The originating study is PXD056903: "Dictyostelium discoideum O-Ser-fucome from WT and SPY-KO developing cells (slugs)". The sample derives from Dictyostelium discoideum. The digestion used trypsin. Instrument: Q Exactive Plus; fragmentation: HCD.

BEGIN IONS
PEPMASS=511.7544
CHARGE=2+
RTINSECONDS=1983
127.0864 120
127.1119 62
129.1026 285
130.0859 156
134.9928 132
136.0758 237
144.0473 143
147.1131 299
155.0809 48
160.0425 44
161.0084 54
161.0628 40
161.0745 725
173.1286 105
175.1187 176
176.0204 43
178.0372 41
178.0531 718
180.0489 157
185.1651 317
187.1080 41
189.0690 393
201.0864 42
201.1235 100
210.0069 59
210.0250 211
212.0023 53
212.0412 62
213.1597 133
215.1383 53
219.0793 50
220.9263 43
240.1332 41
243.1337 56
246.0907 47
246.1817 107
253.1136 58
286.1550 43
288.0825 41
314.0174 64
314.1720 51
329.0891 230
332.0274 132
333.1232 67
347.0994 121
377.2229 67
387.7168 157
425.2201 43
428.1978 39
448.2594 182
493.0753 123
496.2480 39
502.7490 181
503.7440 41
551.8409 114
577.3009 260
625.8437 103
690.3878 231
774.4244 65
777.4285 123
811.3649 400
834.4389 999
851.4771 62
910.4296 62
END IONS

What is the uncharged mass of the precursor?
Using (m/z − 1.00728) × 2, the mass is 1021.494 Da.

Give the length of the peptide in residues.
Number of residues: 10.

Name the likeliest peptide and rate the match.
GMGSLEAMVK 99%

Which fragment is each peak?
147.1131,y1 +K
246.1817,y2 +V
377.2229,y3 +M
448.2594,y4 +A
577.3009,y5 +E
690.3878,y6 +L
834.4389,y8 +GS
189.0690,b2 +GM
246.0907,b3 +G
333.1232,b4 +S
129.1026,y1-H2O
130.0859,y1-NH3
428.1978,b5-H2O
161.0745,a2
502.7490,prec-H2O 2+
173.1286,int(SL-CO)
201.0864,int(EA)
201.1235,int(SL)
215.1383,int(LE-CO)
243.1337,int(LE)
314.1720,int(LEA)

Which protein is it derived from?
Inosine-5'-monophosphate dehydrogenase (impdh, Q54QQ0), residues 416 to 425.